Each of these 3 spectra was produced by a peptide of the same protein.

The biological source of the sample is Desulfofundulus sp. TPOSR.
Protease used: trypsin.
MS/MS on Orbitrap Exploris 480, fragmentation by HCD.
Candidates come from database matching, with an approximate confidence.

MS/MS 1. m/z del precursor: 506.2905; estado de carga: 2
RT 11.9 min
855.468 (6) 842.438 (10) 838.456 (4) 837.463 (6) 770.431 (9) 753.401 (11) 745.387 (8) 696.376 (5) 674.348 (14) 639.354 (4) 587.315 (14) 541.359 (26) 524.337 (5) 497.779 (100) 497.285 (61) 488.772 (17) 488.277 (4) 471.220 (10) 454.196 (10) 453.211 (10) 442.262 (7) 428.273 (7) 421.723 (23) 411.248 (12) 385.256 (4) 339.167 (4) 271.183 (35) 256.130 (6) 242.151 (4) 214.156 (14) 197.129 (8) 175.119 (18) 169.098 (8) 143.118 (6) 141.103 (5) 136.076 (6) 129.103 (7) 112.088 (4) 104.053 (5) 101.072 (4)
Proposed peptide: QLNDLPRR
Conf.: confident, 99%
Peak assignments:
855.468 (6)[?] 842.438 (10)[?] 838.456 (4)[?] 837.463 (6)[b7+] 770.431 (9)[y6+] 753.401 (11)[y6-NH3+] 745.387 (8)[?] 696.376 (5)[?] 674.348 (14)[?] 639.354 (4)[y5-NH3+] 587.315 (14)[?] 541.359 (26)[y4+] 524.337 (5)[y4-NH3+] 497.779 (100)[precursor-NH3++] 497.285 (61)[precursor-H2O++] 488.772 (17)[?] 488.277 (4)[?] 471.220 (10)[b4+] 454.196 (10)[b4-NH3+] 453.211 (10)[b4-H2O+] 442.262 (7)[y7++] 428.273 (7)[y3+] 421.723 (23)[?] 411.248 (12)[y3-NH3+] 385.256 (4)[?] 339.167 (4)[b3-NH3+] 271.183 (35)[y4++] 256.130 (6)[?] 242.151 (4)[b2+] 214.156 (14)[a2+] 197.129 (8)[?] 175.119 (18)[y1+] 169.098 (8)[?] 143.118 (6)[?] 141.103 (5)[?] 136.076 (6)[?] 129.103 (7)[?] 112.088 (4)[imm R-NH3] 104.053 (5)[?] 101.072 (4)[a1+]
Looks chimeric with: GLPASPGAASGK (2+, m/z 506.78): 587.315 -> y7+, 674.348 -> y8+, 745.387 -> y9+, 842.438 -> y10+

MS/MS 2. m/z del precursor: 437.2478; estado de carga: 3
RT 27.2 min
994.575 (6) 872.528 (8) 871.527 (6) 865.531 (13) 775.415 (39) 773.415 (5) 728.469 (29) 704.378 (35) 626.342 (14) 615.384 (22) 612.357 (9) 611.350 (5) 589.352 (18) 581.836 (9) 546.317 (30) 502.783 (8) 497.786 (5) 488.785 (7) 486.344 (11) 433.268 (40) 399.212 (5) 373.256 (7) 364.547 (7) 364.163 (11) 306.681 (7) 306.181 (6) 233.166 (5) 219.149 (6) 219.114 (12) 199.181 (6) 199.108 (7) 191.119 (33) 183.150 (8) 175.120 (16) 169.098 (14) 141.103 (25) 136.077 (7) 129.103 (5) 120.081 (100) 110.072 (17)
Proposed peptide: FAPEHLELVVR
Conf.: confident, 99%
Peak assignments:
994.575 (6)[y8+] 872.528 (8)[?] 871.527 (6)[?] 865.531 (13)[y7+] 775.415 (39)[?] 773.415 (5)[?] 728.469 (29)[y6+] 704.378 (35)[?] 626.342 (14)[?] 615.384 (22)[y5+] 612.357 (9)[?] 611.350 (5)[?] 589.352 (18)[?] 581.836 (9)[y10++] 546.317 (30)[y9++] 502.783 (8)[?] 497.786 (5)[y8++] 488.785 (7)[y8-H2O++] 486.344 (11)[y4+] 433.268 (40)[y7++] 399.212 (5)[?] 373.256 (7)[y3+] 364.547 (7)[y9+++] 364.163 (11)[PEH internal] 306.681 (7)[?] 306.181 (6)[?] 233.166 (5)[?] 219.149 (6)[?] 219.114 (12)[b2+] 199.181 (6)[?] 199.108 (7)[?] 191.119 (33)[a2+] 183.150 (8)[?] 175.120 (16)[y1+] 169.098 (14)[AP internal] 141.103 (25)[AP-CO internal] 136.077 (7)[?] 129.103 (5)[?] 120.081 (100)[imm F] 110.072 (17)[imm H]

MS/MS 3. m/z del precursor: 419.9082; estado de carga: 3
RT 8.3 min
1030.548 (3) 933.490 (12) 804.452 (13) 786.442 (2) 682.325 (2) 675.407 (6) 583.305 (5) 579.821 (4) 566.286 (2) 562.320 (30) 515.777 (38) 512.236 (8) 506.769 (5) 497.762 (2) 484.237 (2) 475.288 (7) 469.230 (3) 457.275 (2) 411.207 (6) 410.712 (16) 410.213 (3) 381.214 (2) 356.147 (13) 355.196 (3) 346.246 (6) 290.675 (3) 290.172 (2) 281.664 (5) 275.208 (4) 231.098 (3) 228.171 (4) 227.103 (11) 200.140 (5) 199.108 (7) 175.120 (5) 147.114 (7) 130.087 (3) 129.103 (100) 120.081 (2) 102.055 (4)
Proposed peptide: VKPEEISEAKK
Conf.: confident, 99%
Peak assignments:
1030.548 (3)[y9+] 933.490 (12)[y8+] 804.452 (13)[y7+] 786.442 (2)[y7-H2O+] 682.325 (2)[?] 675.407 (6)[y6+] 583.305 (5)[b5+] 579.821 (4)[y10++] 566.286 (2)[b5-NH3+] 562.320 (30)[y5+] 515.777 (38)[y9++] 512.236 (8)[?] 506.769 (5)[y9-H2O++] 497.762 (2)[?] 484.237 (2)[?] 475.288 (7)[y4+] 469.230 (3)[PEEI internal] 457.275 (2)[y4-H2O+] 411.207 (6)[?] 410.712 (16)[?] 410.213 (3)[?] 381.214 (2)[?] 356.147 (13)[PEE internal] 355.196 (3)[KPE internal] 346.246 (6)[y3+] 290.675 (3)[?] 290.172 (2)[?] 281.664 (5)[y5++] 275.208 (4)[y2+] 231.098 (3)[?] 228.171 (4)[b2+] 227.103 (11)[PE internal] 200.140 (5)[AK internal] 199.108 (7)[PE-CO internal] 175.120 (5)[?] 147.114 (7)[y1+] 130.087 (3)[y1-NH3+] 129.103 (100)[y1-H2O+] 120.081 (2)[?] 102.055 (4)[imm E]

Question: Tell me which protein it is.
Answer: Histidinol dehydrogenase (hisD, A0A1M6IUS5, Desulfofundulus thermosubterraneus).

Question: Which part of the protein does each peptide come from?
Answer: VKPEEISEAKK (64-74), QLNDLPRR (285-292), FAPEHLELVVR (321-331).

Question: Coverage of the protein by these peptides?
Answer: 7%, that is 30 of 435 residues.